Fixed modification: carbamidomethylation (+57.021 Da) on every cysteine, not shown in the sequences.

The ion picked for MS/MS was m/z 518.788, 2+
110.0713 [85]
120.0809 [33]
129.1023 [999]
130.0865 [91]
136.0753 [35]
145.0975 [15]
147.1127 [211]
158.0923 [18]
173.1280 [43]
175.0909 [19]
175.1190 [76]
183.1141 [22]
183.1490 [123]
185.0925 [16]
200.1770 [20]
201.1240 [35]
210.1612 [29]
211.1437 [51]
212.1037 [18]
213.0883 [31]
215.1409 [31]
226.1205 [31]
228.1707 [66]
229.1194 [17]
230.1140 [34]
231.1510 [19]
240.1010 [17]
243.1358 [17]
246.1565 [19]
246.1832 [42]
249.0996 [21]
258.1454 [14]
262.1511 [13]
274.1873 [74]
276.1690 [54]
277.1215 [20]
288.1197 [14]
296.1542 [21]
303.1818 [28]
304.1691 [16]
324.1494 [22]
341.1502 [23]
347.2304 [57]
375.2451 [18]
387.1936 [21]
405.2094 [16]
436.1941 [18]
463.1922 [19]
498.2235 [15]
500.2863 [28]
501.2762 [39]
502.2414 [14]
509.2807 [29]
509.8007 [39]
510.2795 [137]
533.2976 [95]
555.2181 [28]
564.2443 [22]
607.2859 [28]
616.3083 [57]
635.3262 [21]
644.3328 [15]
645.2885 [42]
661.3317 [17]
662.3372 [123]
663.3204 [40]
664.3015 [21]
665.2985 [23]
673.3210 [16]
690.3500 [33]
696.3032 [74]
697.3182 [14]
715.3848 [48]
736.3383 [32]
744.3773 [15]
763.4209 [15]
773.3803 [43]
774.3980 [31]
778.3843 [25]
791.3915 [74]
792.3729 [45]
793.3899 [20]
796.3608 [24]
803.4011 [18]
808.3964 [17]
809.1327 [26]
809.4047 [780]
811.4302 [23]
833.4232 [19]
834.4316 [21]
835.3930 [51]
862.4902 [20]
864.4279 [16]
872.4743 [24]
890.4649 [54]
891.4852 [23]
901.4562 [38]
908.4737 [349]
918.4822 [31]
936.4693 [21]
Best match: KVFEGETVK
Confidence: 99%
Next best: none
PTMs: none
Molecular formula: C47H77N11O15
Cleavages seen: 7 of 8
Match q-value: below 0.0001
Protein match: Myotilin (Myot, Q9JIF9)
Position in protein: 357-365
Organism: Mus musculus
Observed mass: 1035.561 Da
Annotation: 147.1127: y1, 246.1832: y2, 347.2304: y3, 533.2976: y5, 662.3372: y6, 809.4047: y7, 405.2094: y7++, 908.4737: y8, 228.1707: b2, 375.2451: b3, 690.3500: b6, 791.3915: b7, 890.4649: b8, 129.1023: y1-H2O, 130.0865: y1-NH3, 258.1454: y5-H2O++, 644.3328: y6-H2O, 792.3729: y7-NH3, 210.1612: b2-H2O, 211.1437: b2-NH3, 673.3210: b6-NH3, 773.3803: b7-H2O, 387.1936: b7-H2O++, 200.1770: a2, 510.2795: parent-NH3++, 173.1280: int. TV-CO, 183.1141: int. TV-H2O, 201.1240: int. TV, 277.1215: int. FE, 288.1197: int. GET, 120.0809: immonium F

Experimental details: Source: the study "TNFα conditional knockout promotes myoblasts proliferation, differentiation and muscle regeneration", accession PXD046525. Sample organism: Mus musculus. Experimental condition: material: primary myoblasts; genotype: floxed control (Tnf flox); time: 2 days differentiation; extract: nuclear protein fraction. Proteolytic enzyme: trypsin. Tandem mass spectra were obtained on Orbitrap Exploris 480 by means of HCD fragmentation.